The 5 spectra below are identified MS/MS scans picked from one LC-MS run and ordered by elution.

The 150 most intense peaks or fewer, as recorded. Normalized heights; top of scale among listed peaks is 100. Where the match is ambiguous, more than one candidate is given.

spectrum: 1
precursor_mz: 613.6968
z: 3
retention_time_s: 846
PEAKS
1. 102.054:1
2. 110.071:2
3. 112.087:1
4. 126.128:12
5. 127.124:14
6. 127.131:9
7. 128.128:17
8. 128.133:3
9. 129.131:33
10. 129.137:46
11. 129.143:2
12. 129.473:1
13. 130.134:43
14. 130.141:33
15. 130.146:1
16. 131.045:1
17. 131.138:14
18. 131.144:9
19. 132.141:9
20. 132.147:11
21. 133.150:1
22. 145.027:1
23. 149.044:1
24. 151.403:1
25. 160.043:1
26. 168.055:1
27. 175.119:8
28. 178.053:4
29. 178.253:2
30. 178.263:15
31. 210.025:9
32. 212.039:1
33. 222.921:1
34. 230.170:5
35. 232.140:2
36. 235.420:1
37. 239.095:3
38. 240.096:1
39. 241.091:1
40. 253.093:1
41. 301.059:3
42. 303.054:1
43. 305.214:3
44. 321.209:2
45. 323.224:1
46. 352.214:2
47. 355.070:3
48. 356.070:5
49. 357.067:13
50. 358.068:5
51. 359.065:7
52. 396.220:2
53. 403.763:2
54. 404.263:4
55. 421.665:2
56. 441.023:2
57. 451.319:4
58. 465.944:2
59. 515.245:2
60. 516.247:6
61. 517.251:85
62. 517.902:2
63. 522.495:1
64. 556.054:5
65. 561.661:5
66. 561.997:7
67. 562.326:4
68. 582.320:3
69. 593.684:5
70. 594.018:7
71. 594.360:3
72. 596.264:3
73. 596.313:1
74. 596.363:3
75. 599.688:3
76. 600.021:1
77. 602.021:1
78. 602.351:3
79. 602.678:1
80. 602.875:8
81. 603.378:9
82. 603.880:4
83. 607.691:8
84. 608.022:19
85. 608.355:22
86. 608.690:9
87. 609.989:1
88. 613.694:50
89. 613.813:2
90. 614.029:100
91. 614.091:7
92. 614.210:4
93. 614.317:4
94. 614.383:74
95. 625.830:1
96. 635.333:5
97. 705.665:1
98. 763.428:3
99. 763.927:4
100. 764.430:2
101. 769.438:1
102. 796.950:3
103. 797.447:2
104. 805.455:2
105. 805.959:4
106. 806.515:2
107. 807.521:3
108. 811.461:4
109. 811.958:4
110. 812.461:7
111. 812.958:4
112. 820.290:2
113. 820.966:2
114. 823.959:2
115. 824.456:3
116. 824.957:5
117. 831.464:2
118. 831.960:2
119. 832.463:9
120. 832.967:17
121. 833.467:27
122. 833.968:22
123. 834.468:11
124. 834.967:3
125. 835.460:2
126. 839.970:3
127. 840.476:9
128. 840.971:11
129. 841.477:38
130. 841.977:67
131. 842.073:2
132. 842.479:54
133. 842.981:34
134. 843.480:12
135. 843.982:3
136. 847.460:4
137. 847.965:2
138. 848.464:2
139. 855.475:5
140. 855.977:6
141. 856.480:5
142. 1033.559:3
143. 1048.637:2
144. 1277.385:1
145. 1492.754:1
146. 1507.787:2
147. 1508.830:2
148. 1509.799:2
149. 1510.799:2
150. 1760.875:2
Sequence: [+304.2071]-SQDRLEAQK[+304.2071]R
Confidence: strong, 90%
Modifications: a TMTpro tag on the N-terminus and a TMTpro tag on K9 | Error: +3.6 ppm | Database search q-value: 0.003 | From protein: Nucleobindin-1 (Nucb1, Q02819) | Order taken from the database: S1-D3, L5-E6, A7-K9
Ion assignments: 175.119 is y1, 806.515 is y4, 403.763 is y4(2+), 1048.637 is y6, 602.875 is y7(2+), 635.333 is b3, 396.220 is b4(2+), 1033.559 is b6, 594.360 is y7-NH3(2+), 607.691 is precursor-H2O(3+), 608.022 is precursor-NH3(3+), 613.694 is precursor(3+), 102.054 is Imm-E, 112.087 is Imm-R-NH3, 305.214 is cleaved tag, 126.128 is reporter, 127.124 is reporter, 127.131 is reporter, 128.128 is reporter, 128.133 is reporter, 129.131 is reporter, 129.137 is reporter, 129.143 is reporter, 130.134 is reporter, 130.141 is reporter, 130.146 is reporter, 131.138 is reporter, 131.144 is reporter, 132.141 is reporter, 132.147 is reporter, 133.150 is reporter, 603.378 is y7(2+) iso1, 603.880 is y7(2+) iso2, 608.355 is precursor-NH3(3+) iso1, 608.690 is precursor-NH3(3+) iso2, 614.029 is precursor(3+) iso1

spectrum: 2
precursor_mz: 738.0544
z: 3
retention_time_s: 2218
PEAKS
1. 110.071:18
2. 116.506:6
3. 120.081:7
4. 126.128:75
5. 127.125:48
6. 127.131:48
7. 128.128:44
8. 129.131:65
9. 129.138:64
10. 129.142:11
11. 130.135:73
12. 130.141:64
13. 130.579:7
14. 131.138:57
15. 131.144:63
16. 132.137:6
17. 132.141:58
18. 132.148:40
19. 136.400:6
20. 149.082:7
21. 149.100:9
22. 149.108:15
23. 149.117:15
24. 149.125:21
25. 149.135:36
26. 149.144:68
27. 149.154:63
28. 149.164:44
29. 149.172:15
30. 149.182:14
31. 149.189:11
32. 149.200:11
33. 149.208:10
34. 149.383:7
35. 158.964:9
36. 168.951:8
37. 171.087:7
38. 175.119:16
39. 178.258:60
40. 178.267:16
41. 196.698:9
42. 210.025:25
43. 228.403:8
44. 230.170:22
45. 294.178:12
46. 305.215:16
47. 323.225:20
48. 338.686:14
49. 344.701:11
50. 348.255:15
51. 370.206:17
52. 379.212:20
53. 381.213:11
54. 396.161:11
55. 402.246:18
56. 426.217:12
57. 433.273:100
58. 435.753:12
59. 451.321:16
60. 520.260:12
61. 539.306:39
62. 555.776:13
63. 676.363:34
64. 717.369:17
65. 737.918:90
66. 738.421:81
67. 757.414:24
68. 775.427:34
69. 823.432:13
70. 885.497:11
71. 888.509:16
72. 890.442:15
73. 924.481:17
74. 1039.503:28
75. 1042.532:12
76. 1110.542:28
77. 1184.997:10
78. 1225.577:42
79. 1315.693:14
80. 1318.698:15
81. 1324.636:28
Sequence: [+304.2071]-QPGTSLVDADTFHHQVR
Confidence: very strong, 99%
Modifications: a TMTpro tag on the N-terminus | Error: +2.6 ppm | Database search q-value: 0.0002 | From protein: Emerin (Emd, O08579) | Order taken from the database: P2-S5, Q15-V16
Ion assignments: 175.119 is y1, 402.246 is y3, 539.306 is y4, 676.363 is y5, 338.686 is y5(2+), 823.432 is y6, 924.481 is y7, 1039.503 is y8, 520.260 is y8(2+), 1110.542 is y9, 555.776 is y9(2+), 1225.577 is y10, 1324.636 is y11, 890.442 is y16(2+), 433.273 is b1, 775.427 is b5, 888.509 is b6, 757.414 is b5-H2O, 110.071 is Imm-H, 120.081 is Imm-F, 305.215 is cleaved tag, 126.128 is reporter, 127.125 is reporter, 127.131 is reporter, 128.128 is reporter, 129.131 is reporter, 129.138 is reporter, 129.142 is reporter, 130.135 is reporter, 130.141 is reporter, 131.138 is reporter, 131.144 is reporter, 132.137 is reporter, 132.141 is reporter, 132.148 is reporter

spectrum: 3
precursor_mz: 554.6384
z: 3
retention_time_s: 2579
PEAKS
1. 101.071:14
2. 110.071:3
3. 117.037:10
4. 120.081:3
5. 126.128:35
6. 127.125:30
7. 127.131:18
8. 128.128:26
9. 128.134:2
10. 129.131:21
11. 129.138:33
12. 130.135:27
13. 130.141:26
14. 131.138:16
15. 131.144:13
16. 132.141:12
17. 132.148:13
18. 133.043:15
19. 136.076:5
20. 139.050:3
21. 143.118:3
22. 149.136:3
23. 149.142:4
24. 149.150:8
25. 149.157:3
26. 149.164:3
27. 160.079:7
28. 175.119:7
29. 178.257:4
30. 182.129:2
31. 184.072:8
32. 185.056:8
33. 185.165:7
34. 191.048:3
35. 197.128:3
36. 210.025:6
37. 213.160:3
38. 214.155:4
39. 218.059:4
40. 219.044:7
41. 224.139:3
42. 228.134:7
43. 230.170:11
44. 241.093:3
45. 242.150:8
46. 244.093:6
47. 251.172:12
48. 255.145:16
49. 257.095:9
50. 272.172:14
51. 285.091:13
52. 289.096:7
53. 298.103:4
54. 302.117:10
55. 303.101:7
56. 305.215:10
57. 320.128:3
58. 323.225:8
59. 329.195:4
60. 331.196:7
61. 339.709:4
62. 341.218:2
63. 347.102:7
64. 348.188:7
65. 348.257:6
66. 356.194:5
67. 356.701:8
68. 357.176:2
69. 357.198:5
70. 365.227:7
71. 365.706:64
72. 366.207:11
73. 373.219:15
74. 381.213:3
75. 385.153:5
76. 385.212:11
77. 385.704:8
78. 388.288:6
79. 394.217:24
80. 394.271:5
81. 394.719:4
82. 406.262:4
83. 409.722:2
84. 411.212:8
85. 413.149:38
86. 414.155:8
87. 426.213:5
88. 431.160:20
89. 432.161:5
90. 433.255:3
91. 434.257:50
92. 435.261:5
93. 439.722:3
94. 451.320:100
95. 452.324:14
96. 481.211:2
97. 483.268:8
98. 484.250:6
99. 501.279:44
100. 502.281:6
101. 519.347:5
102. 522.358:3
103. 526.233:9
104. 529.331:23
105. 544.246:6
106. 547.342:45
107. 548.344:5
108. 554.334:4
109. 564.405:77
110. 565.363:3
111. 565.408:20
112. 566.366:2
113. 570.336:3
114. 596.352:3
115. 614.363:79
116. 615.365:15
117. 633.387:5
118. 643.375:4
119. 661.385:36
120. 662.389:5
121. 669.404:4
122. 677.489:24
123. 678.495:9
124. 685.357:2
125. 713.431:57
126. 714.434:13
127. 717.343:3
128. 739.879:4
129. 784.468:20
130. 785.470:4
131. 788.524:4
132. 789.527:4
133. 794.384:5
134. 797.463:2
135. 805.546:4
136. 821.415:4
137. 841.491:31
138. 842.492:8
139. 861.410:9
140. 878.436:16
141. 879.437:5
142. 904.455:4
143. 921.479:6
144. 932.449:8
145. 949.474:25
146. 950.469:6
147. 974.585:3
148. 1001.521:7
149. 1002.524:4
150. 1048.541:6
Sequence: [+304.2071]-ELNC[+57.0215]GAVIQTPR
Confidence: very strong, 99%
Modifications: a TMTpro tag on the N-terminus and carbamidomethylation on C4 | Error: +2.5 ppm | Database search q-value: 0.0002 | From protein: CD5 antigen-like (Cd5l, Q9QWK4) | Order taken from the database: none
Ion assignments: 175.119 is y1, 272.172 is y2, 373.219 is y3, 501.279 is y4, 614.363 is y5, 713.431 is y6, 784.468 is y7, 841.491 is y8, 1001.521 is y9, 434.257 is b1, 547.342 is b2, 661.385 is b3, 821.415 is b4, 878.436 is b5, 949.474 is b6, 1048.541 is b7, 255.145 is y2-NH3, 356.194 is y3-NH3, 483.268 is y4-H2O, 484.250 is y4-NH3, 596.352 is y5-H2O, 529.331 is b2-H2O, 643.375 is b3-H2O, 861.410 is b5-NH3, 932.449 is b6-NH3, 406.262 is a1, 519.347 is a2, 633.387 is a3, 921.479 is a6, 185.165 is int. VI-CO, 213.160 is int. VI, 214.155 is int. IQ-CO, 218.059 is int. C[+57.0215]G, 228.134 is int. LN, 242.150 is int. IQ, 289.096 is int. C[+57.0215]GA, 341.218 is int. VIQ, 101.071 is Imm-Q, 133.043 is Imm-C(cam), 305.215 is cleaved tag, 126.128 is reporter, 127.125 is reporter, 127.131 is reporter, 128.128 is reporter, 128.134 is reporter, 129.131 is reporter, 129.138 is reporter, 130.135 is reporter, 130.141 is reporter, 131.138 is reporter, 131.144 is reporter, 132.141 is reporter, 132.148 is reporter, 435.261 is b1 iso1, 502.281 is y4 iso1, 548.344 is b2 iso1, 615.365 is y5 iso1, 662.389 is b3 iso1, 714.434 is y6 iso1, 785.470 is y7 iso1, 842.492 is y8 iso1, 879.437 is b5 iso1, 950.469 is b6 iso1, 1002.524 is y9 iso1

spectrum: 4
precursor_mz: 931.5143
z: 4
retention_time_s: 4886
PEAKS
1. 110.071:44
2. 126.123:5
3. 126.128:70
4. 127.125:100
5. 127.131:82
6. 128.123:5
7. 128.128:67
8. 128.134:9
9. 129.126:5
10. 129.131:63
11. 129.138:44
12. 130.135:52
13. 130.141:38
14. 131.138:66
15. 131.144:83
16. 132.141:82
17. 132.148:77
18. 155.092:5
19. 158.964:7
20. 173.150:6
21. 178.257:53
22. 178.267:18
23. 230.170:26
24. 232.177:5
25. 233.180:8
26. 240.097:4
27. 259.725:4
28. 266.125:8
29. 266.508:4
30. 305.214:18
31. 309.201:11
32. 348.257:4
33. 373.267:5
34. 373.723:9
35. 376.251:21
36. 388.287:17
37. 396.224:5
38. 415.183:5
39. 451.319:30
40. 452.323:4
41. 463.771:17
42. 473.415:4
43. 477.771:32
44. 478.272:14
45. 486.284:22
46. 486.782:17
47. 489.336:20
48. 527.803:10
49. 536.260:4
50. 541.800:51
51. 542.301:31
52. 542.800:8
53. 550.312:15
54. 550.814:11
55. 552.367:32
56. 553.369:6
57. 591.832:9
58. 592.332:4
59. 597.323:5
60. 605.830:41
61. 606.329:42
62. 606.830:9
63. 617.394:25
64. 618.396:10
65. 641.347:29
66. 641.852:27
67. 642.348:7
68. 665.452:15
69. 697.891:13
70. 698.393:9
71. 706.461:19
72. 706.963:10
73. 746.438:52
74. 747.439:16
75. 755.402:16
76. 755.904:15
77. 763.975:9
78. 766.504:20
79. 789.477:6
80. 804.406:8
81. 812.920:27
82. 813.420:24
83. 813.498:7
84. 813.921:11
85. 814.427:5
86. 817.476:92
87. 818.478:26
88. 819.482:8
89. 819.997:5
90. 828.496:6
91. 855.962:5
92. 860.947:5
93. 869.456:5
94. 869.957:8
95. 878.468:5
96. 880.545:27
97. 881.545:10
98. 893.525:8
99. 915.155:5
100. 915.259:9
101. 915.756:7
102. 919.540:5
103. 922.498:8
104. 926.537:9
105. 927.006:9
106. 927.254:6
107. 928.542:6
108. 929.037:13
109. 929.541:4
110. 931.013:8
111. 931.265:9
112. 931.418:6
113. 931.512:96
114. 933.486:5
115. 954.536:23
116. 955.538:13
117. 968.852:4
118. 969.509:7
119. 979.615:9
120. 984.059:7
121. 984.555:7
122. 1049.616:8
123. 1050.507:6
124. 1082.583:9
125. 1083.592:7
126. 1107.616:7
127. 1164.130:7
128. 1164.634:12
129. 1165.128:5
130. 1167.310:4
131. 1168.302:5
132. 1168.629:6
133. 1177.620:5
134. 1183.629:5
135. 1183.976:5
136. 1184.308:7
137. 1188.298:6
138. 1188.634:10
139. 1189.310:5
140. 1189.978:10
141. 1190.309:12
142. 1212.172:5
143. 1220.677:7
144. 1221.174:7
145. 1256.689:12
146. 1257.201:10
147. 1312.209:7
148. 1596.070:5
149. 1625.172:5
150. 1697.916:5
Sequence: [+304.2071]-ALQEAHQQTLDDLQAEEDK[+304.2071]VNSLSK[+304.2071]
Confidence: strong, 90%
Modifications: a TMTpro tag on the N-terminus, a TMTpro tag on K19 and a TMTpro tag on K25 | Error: +9.0 ppm | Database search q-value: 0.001 | From protein: Myosin-3 (Myh3, P13541) | Order taken from the database: T9-S24
Ion assignments: 451.319 is y1, 969.509 is y20(3+), 376.251 is b1, 489.336 is b2, 617.394 is b3, 746.438 is b4, 817.476 is b5, 954.536 is b6, 477.771 is b6(2+), 1082.583 is b7, 541.800 is b7(2+), 605.830 is b8(2+), 1312.209 is y18-H2O(2+), 597.323 is b8-NH3(2+), 348.257 is a1, 789.477 is a5, 926.537 is a6, 927.006 is precursor-H2O(4+), 927.254 is precursor-NH3(4+), 931.512 is precursor(4+), 110.071 is Imm-H, 305.214 is cleaved tag, 126.123 is reporter, 126.128 is reporter, 127.125 is reporter, 127.131 is reporter, 128.123 is reporter, 128.128 is reporter, 128.134 is reporter, 129.126 is reporter, 129.131 is reporter, 129.138 is reporter, 130.135 is reporter, 130.141 is reporter, 131.138 is reporter, 131.144 is reporter, 132.141 is reporter, 132.148 is reporter, 452.323 is y1 iso1, 478.272 is b6(2+) iso1, 542.301 is b7(2+) iso1, 542.800 is b7(2+) iso2, 606.329 is b8(2+) iso1, 606.830 is b8(2+) iso2, 618.396 is b3 iso1, 747.439 is b4 iso1, 818.478 is b5 iso1, 819.482 is b5 iso2, 955.538 is b6 iso1, 1083.592 is b7 iso1

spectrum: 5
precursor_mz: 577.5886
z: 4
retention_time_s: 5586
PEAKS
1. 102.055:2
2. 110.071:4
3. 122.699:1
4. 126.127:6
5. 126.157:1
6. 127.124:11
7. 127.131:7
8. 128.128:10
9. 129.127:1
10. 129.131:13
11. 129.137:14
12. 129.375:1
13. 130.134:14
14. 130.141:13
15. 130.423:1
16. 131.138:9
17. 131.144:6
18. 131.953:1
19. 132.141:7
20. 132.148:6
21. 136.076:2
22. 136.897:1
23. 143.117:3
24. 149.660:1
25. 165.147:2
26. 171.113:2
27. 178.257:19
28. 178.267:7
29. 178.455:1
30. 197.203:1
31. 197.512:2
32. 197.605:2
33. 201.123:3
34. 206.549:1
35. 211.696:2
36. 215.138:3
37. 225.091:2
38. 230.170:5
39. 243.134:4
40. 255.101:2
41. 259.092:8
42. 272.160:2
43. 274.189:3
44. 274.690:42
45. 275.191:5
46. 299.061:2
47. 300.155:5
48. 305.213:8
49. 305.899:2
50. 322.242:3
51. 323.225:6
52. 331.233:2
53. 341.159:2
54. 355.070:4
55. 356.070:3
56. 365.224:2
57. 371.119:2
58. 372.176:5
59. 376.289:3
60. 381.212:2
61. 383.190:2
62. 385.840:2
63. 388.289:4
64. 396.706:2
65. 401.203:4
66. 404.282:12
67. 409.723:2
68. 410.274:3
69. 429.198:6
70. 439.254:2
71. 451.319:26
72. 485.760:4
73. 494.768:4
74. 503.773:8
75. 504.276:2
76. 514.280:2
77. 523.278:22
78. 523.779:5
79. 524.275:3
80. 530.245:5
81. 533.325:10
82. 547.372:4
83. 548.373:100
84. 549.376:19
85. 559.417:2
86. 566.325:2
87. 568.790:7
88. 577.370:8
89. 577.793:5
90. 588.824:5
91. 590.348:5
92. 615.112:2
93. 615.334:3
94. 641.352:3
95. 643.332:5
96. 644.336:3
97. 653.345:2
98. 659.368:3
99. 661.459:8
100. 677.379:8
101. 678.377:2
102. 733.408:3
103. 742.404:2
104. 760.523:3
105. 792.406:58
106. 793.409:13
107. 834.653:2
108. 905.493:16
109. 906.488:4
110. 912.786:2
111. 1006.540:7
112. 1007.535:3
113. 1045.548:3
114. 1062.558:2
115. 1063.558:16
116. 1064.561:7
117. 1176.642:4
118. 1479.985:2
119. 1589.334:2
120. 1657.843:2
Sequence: [+304.2071]-VEGSDITGIEEIVIPK[+304.2071]
Confidence: very strong, 99%
Modifications: a TMTpro tag on the N-terminus and a TMTpro tag on K16 | Error: +1.0 ppm | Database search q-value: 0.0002 | From protein: Small ribosomal subunit protein mS39 (Ptcd3, Q14C51) | Order taken from the database: E10-I12
Ion assignments: 451.319 is y1, 548.373 is y2, 274.690 is y2(2+), 661.459 is y3, 331.233 is y3(2+), 760.523 is y4, 404.282 is b1, 533.325 is b2, 590.348 is b3, 677.379 is b4, 792.406 is b5, 905.493 is b6, 1006.540 is b7, 1063.558 is b8, 1176.642 is b9, 659.368 is b4-H2O, 1045.548 is b8-H2O, 376.289 is a1, 143.117 is int. GI-CO, 171.113 is int. GI, 215.138 is int. IT, 243.134 is int. IE, 259.092 is int. EE, 272.160 is int. ITG, 300.155 is int. GIE, 372.176 is int. IEE, 401.203 is int. TGIE, 429.198 is int. GIEE, 102.055 is Imm-E, 305.213 is cleaved tag, 126.127 is reporter, 127.124 is reporter, 127.131 is reporter, 128.128 is reporter, 129.127 is reporter, 129.131 is reporter, 129.137 is reporter, 130.134 is reporter, 130.141 is reporter, 131.138 is reporter, 131.144 is reporter, 132.141 is reporter, 132.148 is reporter, 275.191 is y2(2+) iso1, 549.376 is y2 iso1, 678.377 is b4 iso1, 793.409 is b5 iso1, 906.488 is b6 iso1, 1007.535 is b7 iso1, 1064.561 is b8 iso1

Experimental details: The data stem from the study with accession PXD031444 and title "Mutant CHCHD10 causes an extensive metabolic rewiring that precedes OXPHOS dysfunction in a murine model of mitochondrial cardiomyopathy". organism=Mus musculus. Conditions of this sample: material: heart. The proteins underwent trypsin digestion. The spectra come from Orbitrap Fusion Lumos, and fragmentation was by HCD.